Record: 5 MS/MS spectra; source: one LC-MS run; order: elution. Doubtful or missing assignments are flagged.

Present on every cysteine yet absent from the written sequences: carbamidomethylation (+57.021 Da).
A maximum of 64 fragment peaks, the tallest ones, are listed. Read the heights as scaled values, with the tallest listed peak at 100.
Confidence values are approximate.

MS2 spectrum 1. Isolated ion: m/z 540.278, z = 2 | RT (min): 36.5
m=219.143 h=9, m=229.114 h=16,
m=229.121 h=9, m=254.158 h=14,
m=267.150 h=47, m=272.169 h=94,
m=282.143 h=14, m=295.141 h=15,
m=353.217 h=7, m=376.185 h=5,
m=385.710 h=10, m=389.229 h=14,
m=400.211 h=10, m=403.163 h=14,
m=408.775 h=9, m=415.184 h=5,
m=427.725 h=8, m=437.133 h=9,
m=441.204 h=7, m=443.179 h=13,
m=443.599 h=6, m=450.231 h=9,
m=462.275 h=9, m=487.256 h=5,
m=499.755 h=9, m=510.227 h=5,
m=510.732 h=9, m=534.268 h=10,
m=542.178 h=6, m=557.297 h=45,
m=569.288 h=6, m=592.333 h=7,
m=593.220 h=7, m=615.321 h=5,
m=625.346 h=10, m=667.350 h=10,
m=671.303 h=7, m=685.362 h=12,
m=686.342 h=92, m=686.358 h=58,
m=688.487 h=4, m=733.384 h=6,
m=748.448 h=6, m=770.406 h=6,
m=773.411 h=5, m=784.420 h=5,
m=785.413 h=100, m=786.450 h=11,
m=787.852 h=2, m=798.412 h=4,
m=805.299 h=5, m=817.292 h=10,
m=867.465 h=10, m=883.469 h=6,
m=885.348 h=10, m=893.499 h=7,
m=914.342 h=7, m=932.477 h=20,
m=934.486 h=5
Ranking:
1) FFVQ(deam)GIDPR (0.99)
Modifications: deamidation on Q4
Calculated mass: 1078.5447 Da
Explained intensity: 49%
Bonds covered: 5 of 8
Assigned peaks:
m=219.143 h=9 (unassigned), m=229.114 h=16 (unassigned),
m=229.121 h=9 (unassigned), m=254.158 h=14 (y2-H2O+),
m=267.150 h=47 (a2+), m=272.169 h=94 (y2+),
m=282.143 h=14 (unassigned), m=295.141 h=15 (b2+),
m=353.217 h=7 (unassigned), m=376.185 h=5 (internal FVQ(deam)),
m=385.710 h=10 (unassigned), m=389.229 h=14 (unassigned),
m=400.211 h=10 (unassigned), m=403.163 h=14 (unassigned),
m=408.775 h=9 (unassigned), m=415.184 h=5 (unassigned),
m=427.725 h=8 (unassigned), m=437.133 h=9 (unassigned),
m=441.204 h=7 (unassigned), m=443.179 h=13 (unassigned),
m=443.599 h=6 (unassigned), m=450.231 h=9 (unassigned),
m=462.275 h=9 (unassigned), m=487.256 h=5 (unassigned),
m=499.755 h=9 (unassigned), m=510.227 h=5 (unassigned),
m=510.732 h=9 (unassigned), m=534.268 h=10 (unassigned),
m=542.178 h=6 (unassigned), m=557.297 h=45 (y5+),
m=569.288 h=6 (unassigned), m=592.333 h=7 (unassigned),
m=593.220 h=7 (unassigned), m=615.321 h=5 (unassigned),
m=625.346 h=10 (unassigned), m=667.350 h=10 (unassigned),
m=671.303 h=7 (unassigned), m=685.362 h=12 (unassigned),
m=686.342 h=92 (y6+), m=686.358 h=58 (unassigned),
m=688.487 h=4 (unassigned), m=733.384 h=6 (unassigned),
m=748.448 h=6 (unassigned), m=770.406 h=6 (unassigned),
m=773.411 h=5 (unassigned), m=784.420 h=5 (unassigned),
m=785.413 h=100 (y7+), m=786.450 h=11 (unassigned),
m=787.852 h=2 (unassigned), m=798.412 h=4 (unassigned),
m=805.299 h=5 (unassigned), m=817.292 h=10 (unassigned),
m=867.465 h=10 (unassigned), m=883.469 h=6 (unassigned),
m=885.348 h=10 (unassigned), m=893.499 h=7 (unassigned),
m=914.342 h=7 (unassigned), m=932.477 h=20 (y8+),
m=934.486 h=5 (unassigned)

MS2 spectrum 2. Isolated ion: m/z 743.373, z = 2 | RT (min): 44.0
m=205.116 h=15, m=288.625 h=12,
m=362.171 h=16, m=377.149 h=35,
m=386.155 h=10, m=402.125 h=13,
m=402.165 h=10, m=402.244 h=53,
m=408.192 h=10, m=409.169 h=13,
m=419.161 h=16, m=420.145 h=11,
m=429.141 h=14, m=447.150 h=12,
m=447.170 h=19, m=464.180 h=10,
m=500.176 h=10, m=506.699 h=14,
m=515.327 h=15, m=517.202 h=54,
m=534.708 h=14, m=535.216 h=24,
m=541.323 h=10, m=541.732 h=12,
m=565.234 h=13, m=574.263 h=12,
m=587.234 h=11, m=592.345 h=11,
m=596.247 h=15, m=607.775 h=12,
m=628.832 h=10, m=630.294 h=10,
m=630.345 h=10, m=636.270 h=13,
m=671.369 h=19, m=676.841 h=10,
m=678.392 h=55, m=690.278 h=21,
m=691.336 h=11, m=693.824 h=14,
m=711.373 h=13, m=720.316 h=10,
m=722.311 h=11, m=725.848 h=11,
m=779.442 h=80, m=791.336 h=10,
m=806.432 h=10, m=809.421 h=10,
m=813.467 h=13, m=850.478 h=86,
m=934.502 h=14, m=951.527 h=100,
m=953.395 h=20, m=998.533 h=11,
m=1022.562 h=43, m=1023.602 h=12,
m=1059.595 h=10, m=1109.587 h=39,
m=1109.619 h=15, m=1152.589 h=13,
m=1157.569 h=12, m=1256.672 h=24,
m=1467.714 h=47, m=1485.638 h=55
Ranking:
1) NN(deam)FSATATYLLNR (0.55)
2) N(deam)NFSATATYLLNR (0.45)
Assigned peaks for the leading candidate:
m=205.116 h=15 (unassigned), m=288.625 h=12 (unassigned),
m=362.171 h=16 (unassigned), m=377.149 h=35 (b3+),
m=386.155 h=10 (unassigned), m=402.125 h=13 (unassigned),
m=402.165 h=10 (unassigned), m=402.244 h=53 (y3+),
m=408.192 h=10 (unassigned), m=409.169 h=13 (unassigned),
m=419.161 h=16 (unassigned), m=420.145 h=11 (unassigned),
m=429.141 h=14 (unassigned), m=447.150 h=12 (b4-NH3+),
m=447.170 h=19 (unassigned), m=464.180 h=10 (b4+),
m=500.176 h=10 (unassigned), m=506.699 h=14 (unassigned),
m=515.327 h=15 (y4+), m=517.202 h=54 (b5-H2O+),
m=534.708 h=14 (unassigned), m=535.216 h=24 (b5+),
m=541.323 h=10 (unassigned), m=541.732 h=12 (unassigned),
m=565.234 h=13 (unassigned), m=574.263 h=12 (unassigned),
m=587.234 h=11 (unassigned), m=592.345 h=11 (unassigned),
m=596.247 h=15 (unassigned), m=607.775 h=12 (unassigned),
m=628.832 h=10 (y11++), m=630.294 h=10 (unassigned),
m=630.345 h=10 (unassigned), m=636.270 h=13 (b6+),
m=671.369 h=19 (unassigned), m=676.841 h=10 (unassigned),
m=678.392 h=55 (y5+), m=690.278 h=21 (b7-NH3+),
m=691.336 h=11 (unassigned), m=693.824 h=14 (unassigned),
m=711.373 h=13 (unassigned), m=720.316 h=10 (unassigned),
m=722.311 h=11 (unassigned), m=725.848 h=11 (unassigned),
m=779.442 h=80 (y6+), m=791.336 h=10 (b8-NH3+),
m=806.432 h=10 (unassigned), m=809.421 h=10 (unassigned),
m=813.467 h=13 (unassigned), m=850.478 h=86 (y7+),
m=934.502 h=14 (y8-NH3+), m=951.527 h=100 (y8+),
m=953.395 h=20 (b9-H2O+), m=998.533 h=11 (unassigned),
m=1022.562 h=43 (y9+), m=1023.602 h=12 (unassigned),
m=1059.595 h=10 (unassigned), m=1109.587 h=39 (y10+),
m=1109.619 h=15 (unassigned), m=1152.589 h=13 (unassigned),
m=1157.569 h=12 (unassigned), m=1256.672 h=24 (y11+),
m=1467.714 h=47 (unassigned), m=1485.638 h=55 (unassigned)

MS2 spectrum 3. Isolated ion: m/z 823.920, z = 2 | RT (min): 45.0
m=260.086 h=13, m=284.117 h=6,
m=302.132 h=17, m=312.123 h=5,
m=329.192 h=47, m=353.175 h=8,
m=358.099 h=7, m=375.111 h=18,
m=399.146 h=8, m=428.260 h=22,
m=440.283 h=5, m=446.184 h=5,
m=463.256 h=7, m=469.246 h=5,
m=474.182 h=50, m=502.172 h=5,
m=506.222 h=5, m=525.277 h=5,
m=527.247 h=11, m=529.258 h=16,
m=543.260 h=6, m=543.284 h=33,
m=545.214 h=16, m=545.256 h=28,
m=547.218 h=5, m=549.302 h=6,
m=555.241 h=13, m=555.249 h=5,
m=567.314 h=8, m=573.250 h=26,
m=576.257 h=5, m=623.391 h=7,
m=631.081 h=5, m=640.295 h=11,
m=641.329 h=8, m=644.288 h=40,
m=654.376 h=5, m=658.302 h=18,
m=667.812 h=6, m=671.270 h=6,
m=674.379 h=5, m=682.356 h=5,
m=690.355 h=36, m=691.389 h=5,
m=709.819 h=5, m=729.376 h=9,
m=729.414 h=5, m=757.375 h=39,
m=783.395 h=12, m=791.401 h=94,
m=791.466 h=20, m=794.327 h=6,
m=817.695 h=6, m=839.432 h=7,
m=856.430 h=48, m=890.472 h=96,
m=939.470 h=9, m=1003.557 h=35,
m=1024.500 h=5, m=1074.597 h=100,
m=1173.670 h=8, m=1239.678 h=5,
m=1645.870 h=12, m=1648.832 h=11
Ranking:
1) VDSDGVALVTFDVPGR (0.99)
Modifications: none
Calculated mass: 1645.8312 Da
Explained intensity: 72%
Bonds covered: 10 of 15
Assigned peaks:
m=260.086 h=13 (internal SDG), m=284.117 h=6 (unassigned),
m=302.132 h=17 (b3+), m=312.123 h=5 (unassigned),
m=329.192 h=47 (y3+), m=353.175 h=8 (unassigned),
m=358.099 h=7 (unassigned), m=375.111 h=18 (internal DSDG),
m=399.146 h=8 (b4-H2O+), m=428.260 h=22 (y4+),
m=440.283 h=5 (unassigned), m=446.184 h=5 (a5+),
m=463.256 h=7 (unassigned), m=469.246 h=5 (unassigned),
m=474.182 h=50 (b5+), m=502.172 h=5 (unassigned),
m=506.222 h=5 (unassigned), m=525.277 h=5 (y5-H2O+),
m=527.247 h=11 (unassigned), m=529.258 h=16 (unassigned),
m=543.260 h=6 (unassigned), m=543.284 h=33 (y5+),
m=545.214 h=16 (unassigned), m=545.256 h=28 (a6+),
m=547.218 h=5 (unassigned), m=549.302 h=6 (unassigned),
m=555.241 h=13 (b6-H2O+), m=555.249 h=5 (unassigned),
m=567.314 h=8 (unassigned), m=573.250 h=26 (b6+),
m=576.257 h=5 (unassigned), m=623.391 h=7 (unassigned),
m=631.081 h=5 (unassigned), m=640.295 h=11 (unassigned),
m=641.329 h=8 (unassigned), m=644.288 h=40 (b7+),
m=654.376 h=5 (unassigned), m=658.302 h=18 (unassigned),
m=667.812 h=6 (unassigned), m=671.270 h=6 (unassigned),
m=674.379 h=5 (unassigned), m=682.356 h=5 (unassigned),
m=690.355 h=36 (y6+), m=691.389 h=5 (unassigned),
m=709.819 h=5 (unassigned), m=729.376 h=9 (a8+),
m=729.414 h=5 (unassigned), m=757.375 h=39 (b8+),
m=783.395 h=12 (unassigned), m=791.401 h=94 (y7+),
m=791.466 h=20 (unassigned), m=794.327 h=6 (unassigned),
m=817.695 h=6 (unassigned), m=839.432 h=7 (unassigned),
m=856.430 h=48 (b9+), m=890.472 h=96 (y8+),
m=939.470 h=9 (b10-H2O+), m=1003.557 h=35 (y9+),
m=1024.500 h=5 (unassigned), m=1074.597 h=100 (y10+),
m=1173.670 h=8 (y11+), m=1239.678 h=5 (unassigned),
m=1645.870 h=12 (unassigned), m=1648.832 h=11 (unassigned)

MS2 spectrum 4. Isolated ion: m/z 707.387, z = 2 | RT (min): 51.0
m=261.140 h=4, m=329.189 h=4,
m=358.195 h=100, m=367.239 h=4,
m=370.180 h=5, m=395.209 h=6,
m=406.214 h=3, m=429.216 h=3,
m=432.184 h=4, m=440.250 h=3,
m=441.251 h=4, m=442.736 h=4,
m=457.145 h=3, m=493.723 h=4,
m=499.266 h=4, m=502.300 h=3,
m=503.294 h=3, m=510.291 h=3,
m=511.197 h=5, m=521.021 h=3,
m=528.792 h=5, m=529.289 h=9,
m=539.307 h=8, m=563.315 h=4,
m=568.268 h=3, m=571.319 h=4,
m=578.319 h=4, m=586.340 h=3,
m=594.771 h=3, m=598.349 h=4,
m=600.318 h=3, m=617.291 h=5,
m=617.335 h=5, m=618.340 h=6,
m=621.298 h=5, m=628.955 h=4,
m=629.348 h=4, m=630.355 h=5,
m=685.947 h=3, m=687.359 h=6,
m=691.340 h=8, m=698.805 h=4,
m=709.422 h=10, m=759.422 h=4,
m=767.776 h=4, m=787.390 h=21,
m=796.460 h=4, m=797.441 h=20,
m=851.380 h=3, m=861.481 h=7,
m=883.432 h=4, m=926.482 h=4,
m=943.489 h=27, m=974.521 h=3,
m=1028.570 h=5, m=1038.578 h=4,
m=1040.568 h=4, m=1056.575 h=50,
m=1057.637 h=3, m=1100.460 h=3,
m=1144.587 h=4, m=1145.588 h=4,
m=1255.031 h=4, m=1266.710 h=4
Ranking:
1) VGIPYSPATGLPIE (0.99)
Modifications: none
Calculated mass: 1412.7551 Da
Explained intensity: 51%
Bonds covered: 8 of 13
Assigned peaks:
m=261.140 h=4 (y2+), m=329.189 h=4 (unassigned),
m=358.195 h=100 (y3+), m=367.239 h=4 (b4+),
m=370.180 h=5 (unassigned), m=395.209 h=6 (unassigned),
m=406.214 h=3 (unassigned), m=429.216 h=3 (unassigned),
m=432.184 h=4 (unassigned), m=440.250 h=3 (internal PATGL),
m=441.251 h=4 (unassigned), m=442.736 h=4 (unassigned),
m=457.145 h=3 (unassigned), m=493.723 h=4 (unassigned),
m=499.266 h=4 (unassigned), m=502.300 h=3 (unassigned),
m=503.294 h=3 (unassigned), m=510.291 h=3 (y5-H2O+),
m=511.197 h=5 (unassigned), m=521.021 h=3 (unassigned),
m=528.792 h=5 (unassigned), m=529.289 h=9 (unassigned),
m=539.307 h=8 (unassigned), m=563.315 h=4 (unassigned),
m=568.268 h=3 (unassigned), m=571.319 h=4 (unassigned),
m=578.319 h=4 (unassigned), m=586.340 h=3 (unassigned),
m=594.771 h=3 (unassigned), m=598.349 h=4 (unassigned),
m=600.318 h=3 (unassigned), m=617.291 h=5 (internal PYSPAT),
m=617.335 h=5 (b6+), m=618.340 h=6 (unassigned),
m=621.298 h=5 (unassigned), m=628.955 h=4 (unassigned),
m=629.348 h=4 (y6+), m=630.355 h=5 (unassigned),
m=685.947 h=3 (unassigned), m=687.359 h=6 (unassigned),
m=691.340 h=8 (unassigned), m=698.805 h=4 (unassigned),
m=709.422 h=10 (unassigned), m=759.422 h=4 (unassigned),
m=767.776 h=4 (unassigned), m=787.390 h=21 (unassigned),
m=796.460 h=4 (unassigned), m=797.441 h=20 (y8+),
m=851.380 h=3 (unassigned), m=861.481 h=7 (unassigned),
m=883.432 h=4 (unassigned), m=926.482 h=4 (unassigned),
m=943.489 h=27 (b10+), m=974.521 h=3 (unassigned),
m=1028.570 h=5 (unassigned), m=1038.578 h=4 (b11-H2O+),
m=1040.568 h=4 (unassigned), m=1056.575 h=50 (b11+),
m=1057.637 h=3 (unassigned), m=1100.460 h=3 (unassigned),
m=1144.587 h=4 (y11+), m=1145.588 h=4 (y11+ 13C),
m=1255.031 h=4 (unassigned), m=1266.710 h=4 (b13+)

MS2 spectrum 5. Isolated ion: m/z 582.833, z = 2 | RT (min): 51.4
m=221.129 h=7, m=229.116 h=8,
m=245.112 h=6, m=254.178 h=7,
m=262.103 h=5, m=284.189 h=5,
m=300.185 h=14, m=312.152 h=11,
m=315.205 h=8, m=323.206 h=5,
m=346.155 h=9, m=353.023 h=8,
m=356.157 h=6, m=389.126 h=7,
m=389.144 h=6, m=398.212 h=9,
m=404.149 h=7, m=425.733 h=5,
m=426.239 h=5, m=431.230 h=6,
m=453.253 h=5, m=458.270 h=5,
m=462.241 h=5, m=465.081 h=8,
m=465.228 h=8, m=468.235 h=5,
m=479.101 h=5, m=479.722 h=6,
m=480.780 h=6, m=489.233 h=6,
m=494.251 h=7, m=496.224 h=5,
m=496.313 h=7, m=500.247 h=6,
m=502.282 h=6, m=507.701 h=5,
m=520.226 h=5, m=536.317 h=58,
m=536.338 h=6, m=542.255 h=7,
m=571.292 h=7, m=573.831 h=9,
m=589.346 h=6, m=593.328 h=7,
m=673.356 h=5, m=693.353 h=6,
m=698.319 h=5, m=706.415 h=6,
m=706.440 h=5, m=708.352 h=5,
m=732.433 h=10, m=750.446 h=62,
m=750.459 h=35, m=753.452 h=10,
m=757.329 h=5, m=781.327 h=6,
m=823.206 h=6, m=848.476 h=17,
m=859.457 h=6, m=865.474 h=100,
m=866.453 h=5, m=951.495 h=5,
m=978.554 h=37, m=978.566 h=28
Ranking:
1) SVIDTLTFLR (0.85)
2) another sequence or form (0.15)
Modifications: none
Calculated mass: 1163.6550 Da
Explained intensity: 39%
Bonds covered: 4 of 9
Assigned peaks:
m=221.129 h=7 (unassigned), m=229.116 h=8 (unassigned),
m=245.112 h=6 (unassigned), m=254.178 h=7 (unassigned),
m=262.103 h=5 (unassigned), m=284.189 h=5 (unassigned),
m=300.185 h=14 (unassigned), m=312.152 h=11 (unassigned),
m=315.205 h=8 (unassigned), m=323.206 h=5 (unassigned),
m=346.155 h=9 (unassigned), m=353.023 h=8 (unassigned),
m=356.157 h=6 (unassigned), m=389.126 h=7 (unassigned),
m=389.144 h=6 (unassigned), m=398.212 h=9 (unassigned),
m=404.149 h=7 (unassigned), m=425.733 h=5 (unassigned),
m=426.239 h=5 (unassigned), m=431.230 h=6 (unassigned),
m=453.253 h=5 (unassigned), m=458.270 h=5 (unassigned),
m=462.241 h=5 (unassigned), m=465.081 h=8 (unassigned),
m=465.228 h=8 (unassigned), m=468.235 h=5 (unassigned),
m=479.101 h=5 (unassigned), m=479.722 h=6 (unassigned),
m=480.780 h=6 (y8-H2O++), m=489.233 h=6 (unassigned),
m=494.251 h=7 (unassigned), m=496.224 h=5 (unassigned),
m=496.313 h=7 (unassigned), m=500.247 h=6 (unassigned),
m=502.282 h=6 (unassigned), m=507.701 h=5 (unassigned),
m=520.226 h=5 (unassigned), m=536.317 h=58 (y4+),
m=536.338 h=6 (unassigned), m=542.255 h=7 (unassigned),
m=571.292 h=7 (unassigned), m=573.831 h=9 (p-H2O++),
m=589.346 h=6 (unassigned), m=593.328 h=7 (unassigned),
m=673.356 h=5 (unassigned), m=693.353 h=6 (unassigned),
m=698.319 h=5 (unassigned), m=706.415 h=6 (unassigned),
m=706.440 h=5 (unassigned), m=708.352 h=5 (unassigned),
m=732.433 h=10 (y6-H2O+), m=750.446 h=62 (y6+),
m=750.459 h=35 (unassigned), m=753.452 h=10 (unassigned),
m=757.329 h=5 (unassigned), m=781.327 h=6 (unassigned),
m=823.206 h=6 (unassigned), m=848.476 h=17 (unassigned),
m=859.457 h=6 (b8-H2O+), m=865.474 h=100 (y7+),
m=866.453 h=5 (unassigned), m=951.495 h=5 (unassigned),
m=978.554 h=37 (unassigned), m=978.566 h=28 (y8+)

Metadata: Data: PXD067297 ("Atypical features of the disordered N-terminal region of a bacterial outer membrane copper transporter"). Species sampled: Caulobacter vibrioides NA1000. The sample: strain: NA1000; medium: PYE. Protein digestion was performed with trypsin. The instrument used was timsTOF Pro.